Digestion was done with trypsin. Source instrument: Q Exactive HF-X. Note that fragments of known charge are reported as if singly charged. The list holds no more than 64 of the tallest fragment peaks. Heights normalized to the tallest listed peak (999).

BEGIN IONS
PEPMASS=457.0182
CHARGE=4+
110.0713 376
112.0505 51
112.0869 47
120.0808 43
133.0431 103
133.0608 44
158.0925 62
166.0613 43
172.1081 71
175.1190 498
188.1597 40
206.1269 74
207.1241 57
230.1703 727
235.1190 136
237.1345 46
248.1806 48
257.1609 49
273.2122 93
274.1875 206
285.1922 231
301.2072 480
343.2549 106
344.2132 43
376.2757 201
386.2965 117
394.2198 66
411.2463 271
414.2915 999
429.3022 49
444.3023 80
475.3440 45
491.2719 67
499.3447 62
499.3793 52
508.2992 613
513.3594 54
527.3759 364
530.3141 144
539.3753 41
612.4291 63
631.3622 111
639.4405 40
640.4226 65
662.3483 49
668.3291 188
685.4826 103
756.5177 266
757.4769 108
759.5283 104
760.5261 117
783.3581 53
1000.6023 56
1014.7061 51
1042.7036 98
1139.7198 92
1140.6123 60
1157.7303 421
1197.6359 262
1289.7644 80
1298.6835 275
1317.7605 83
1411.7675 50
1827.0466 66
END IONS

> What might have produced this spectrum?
{"[TMT6plex]-ALLTGK[TMT6plex]DC[Carbamidomethyl]PHVR": "confident, 99%"}

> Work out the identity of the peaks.
175.1190 y1; 274.1875 y2; 411.2463 y3; 206.1269 y3++; 508.2992 y4; 668.3291 y5; 783.3581 y6; 1140.6123 y7; 1197.6359 y8; 1298.6835 y9; 1411.7675 y10; 301.2072 b1; 414.2915 b2; 527.3759 b3; 1042.7036 b6; 1157.7303 b7; 1317.7605 b8; 158.0925 y1-NH3; 257.1609 y2-NH3; 394.2198 y3-NH3; 491.2719 y4-NH3; 1139.7198 b7-H2O; 273.2122 a1; 386.2965 a2; 499.3793 a3; 1014.7061 a6; 1289.7644 a8; 207.1241 PH-CO internal; 235.1190 PH internal; 237.1345 HV internal; 530.3141 GK[TMT6plex]D internal; 631.3622 TGK[TMT6plex]D internal; 110.0713 H immonium; 112.0869 R-NH3 immonium; 133.0431 C(cam) immonium; 230.1703 intact tag

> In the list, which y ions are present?
y1, y2, y3, y4, y5, y6, y7, y8, y9 and y10.

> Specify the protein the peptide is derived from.
Engulfment and cell motility protein 3 (ELMO3, Q96BJ8), residues 601 to 612.

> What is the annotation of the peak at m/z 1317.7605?
The m/z 1317.7605 peak is b8, meaning the first 8 residues (ALLTGKDC), charge 1+.

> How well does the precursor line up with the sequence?
The theoretical value, m/z 457.0184, yields a relative error of -0.5 ppm.